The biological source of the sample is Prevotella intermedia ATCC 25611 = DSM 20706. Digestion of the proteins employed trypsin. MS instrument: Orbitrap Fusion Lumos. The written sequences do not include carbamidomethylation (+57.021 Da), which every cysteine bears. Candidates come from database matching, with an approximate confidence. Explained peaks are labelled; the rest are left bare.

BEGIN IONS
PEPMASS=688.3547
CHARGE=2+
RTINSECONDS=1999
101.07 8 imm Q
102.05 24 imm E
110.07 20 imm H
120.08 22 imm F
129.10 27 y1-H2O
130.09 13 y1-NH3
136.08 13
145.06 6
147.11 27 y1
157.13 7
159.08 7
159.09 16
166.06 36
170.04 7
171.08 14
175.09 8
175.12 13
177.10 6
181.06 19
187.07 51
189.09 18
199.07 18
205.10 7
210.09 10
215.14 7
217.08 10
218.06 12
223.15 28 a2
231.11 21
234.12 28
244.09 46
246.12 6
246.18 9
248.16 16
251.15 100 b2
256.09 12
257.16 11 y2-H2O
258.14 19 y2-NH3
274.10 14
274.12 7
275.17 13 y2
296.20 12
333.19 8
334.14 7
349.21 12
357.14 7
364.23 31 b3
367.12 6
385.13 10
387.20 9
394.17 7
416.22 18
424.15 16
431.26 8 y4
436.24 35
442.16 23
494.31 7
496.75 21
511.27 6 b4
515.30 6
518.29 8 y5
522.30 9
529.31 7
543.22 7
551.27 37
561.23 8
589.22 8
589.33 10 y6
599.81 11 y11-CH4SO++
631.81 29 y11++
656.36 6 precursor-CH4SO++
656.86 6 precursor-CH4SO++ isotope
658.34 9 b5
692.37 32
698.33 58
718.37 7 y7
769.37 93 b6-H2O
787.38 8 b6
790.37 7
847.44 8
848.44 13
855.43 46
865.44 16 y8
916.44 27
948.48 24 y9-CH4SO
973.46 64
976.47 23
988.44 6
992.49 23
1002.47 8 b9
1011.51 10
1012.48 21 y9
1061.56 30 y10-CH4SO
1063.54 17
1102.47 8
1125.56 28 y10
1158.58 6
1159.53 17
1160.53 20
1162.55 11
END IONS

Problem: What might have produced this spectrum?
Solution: IHIM(+15.99)FEASGVQK
Conf.: 99%
Probably mixed in: ESGEGFAFDSTTK, 2+, precursor 688.30. Ions: 217.08 [b2], 248.16 [y2], 274.10 [b3], 349.21 [y3], 436.24 [y4], 551.27 [y5], 698.33 [y6], 916.44 [y8], 973.46 [y9], 1159.53 [y11]